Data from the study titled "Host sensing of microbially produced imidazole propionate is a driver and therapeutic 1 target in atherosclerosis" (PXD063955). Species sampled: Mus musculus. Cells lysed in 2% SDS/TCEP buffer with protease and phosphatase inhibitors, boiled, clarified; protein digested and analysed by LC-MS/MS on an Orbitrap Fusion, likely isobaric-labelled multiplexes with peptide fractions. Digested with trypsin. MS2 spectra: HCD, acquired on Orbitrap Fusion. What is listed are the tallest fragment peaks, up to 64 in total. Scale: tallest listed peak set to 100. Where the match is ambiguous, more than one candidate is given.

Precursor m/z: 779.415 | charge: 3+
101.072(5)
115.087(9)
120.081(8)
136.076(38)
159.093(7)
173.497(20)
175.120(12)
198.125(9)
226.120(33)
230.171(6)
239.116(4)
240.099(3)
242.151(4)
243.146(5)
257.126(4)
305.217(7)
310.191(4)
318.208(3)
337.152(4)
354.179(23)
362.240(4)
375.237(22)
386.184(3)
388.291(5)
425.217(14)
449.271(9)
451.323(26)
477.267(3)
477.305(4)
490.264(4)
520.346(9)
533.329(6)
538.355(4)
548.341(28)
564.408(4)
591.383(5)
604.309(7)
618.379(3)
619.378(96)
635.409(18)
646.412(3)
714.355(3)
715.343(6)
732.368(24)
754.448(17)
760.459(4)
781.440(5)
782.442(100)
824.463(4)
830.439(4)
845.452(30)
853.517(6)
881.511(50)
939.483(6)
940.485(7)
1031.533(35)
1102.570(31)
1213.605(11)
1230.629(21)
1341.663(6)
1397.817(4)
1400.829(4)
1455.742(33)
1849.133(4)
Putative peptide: (tmtpro)-GSVAYVPQQAWIQNDSLR
Probability: 99%
PTMs: a TMTpro tag on the N-terminus; Formula: C98[13C]7H163N27[15N]2O31; Calculated monoisotopic mass: 2335.2245 Da; Bonds covered: 15 of 17; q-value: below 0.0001; Taxon: Mus musculus; Measured neutral mass: 2335.223 Da; Order not fixed by the main ion series: P7-Q8, S16-L17
Assigned peaks: 175.120 = y1, 375.237 = y3, 490.264 = y4, 604.309 = y5, 732.368 = y6, 845.452 = y7, 1031.533 = y8, 1102.570 = y9, 1230.629 = y10, 1455.742 = y12, 362.240 = b1, 449.271 = b2, 548.341 = b3, 619.378 = b4, 782.442 = b5, 881.511 = b6, 714.355 = y6-18, 715.343 = y6-17, 1213.605 = y10-17, 1341.663 = y11-17, 520.346 = a3, 591.383 = a4, 754.448 = a5, 853.517 = a6, 198.125 = internal PQ-28, 226.120 = internal PQ, 242.151 = internal IQ, 257.126 = internal QQ, 354.179 = internal PQQ, 386.184 = internal QAW, 425.217 = internal PQQA, 101.072 = immonium Q, 136.076 = immonium Y, 159.093 = immonium W, 305.217 = cleaved tag